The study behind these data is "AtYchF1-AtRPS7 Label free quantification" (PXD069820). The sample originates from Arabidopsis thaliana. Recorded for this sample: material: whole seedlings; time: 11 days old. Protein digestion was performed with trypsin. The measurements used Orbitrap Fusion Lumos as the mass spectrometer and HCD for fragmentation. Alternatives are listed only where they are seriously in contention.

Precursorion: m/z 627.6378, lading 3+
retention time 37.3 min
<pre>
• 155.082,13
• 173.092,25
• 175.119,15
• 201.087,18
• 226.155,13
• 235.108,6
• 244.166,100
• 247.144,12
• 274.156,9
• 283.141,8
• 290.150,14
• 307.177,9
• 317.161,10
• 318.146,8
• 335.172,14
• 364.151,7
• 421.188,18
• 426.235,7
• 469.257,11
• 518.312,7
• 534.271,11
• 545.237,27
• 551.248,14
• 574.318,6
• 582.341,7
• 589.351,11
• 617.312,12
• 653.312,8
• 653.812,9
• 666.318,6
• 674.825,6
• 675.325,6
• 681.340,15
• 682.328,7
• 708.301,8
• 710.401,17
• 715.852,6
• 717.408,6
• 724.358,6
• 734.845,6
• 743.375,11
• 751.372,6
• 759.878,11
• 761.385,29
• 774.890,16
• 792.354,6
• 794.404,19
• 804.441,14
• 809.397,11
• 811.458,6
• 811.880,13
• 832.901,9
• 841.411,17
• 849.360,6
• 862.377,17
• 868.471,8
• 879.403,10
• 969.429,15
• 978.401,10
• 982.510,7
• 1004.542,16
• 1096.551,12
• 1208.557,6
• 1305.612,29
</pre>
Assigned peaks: 175.119 y1 | 518.312 y4 | 589.351 y5 | 675.325 y12-NH3++ | 717.408 y6 | 804.441 y7 | 849.360 b7 | 978.401 b8
Suggested sequence: EHFTNYGEVSQAIVMR, fairly high, 90%
Elemental formula: C82H125N23O26S
Calculated mass: 1879.8887 Da
Error: +1.5 ppm
Matched intensity: 9%
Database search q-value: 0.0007
Likely co-fragmented peptide: AEYAVDHNNGTGALFFR, charge 3, m/z 627.97; its peaks: 201.087 b2 | 364.151 b3 | 469.257 y3 | 582.341 y4 | 710.401 y6 | 868.471 y8 | 982.510 y9 | 1096.551 y10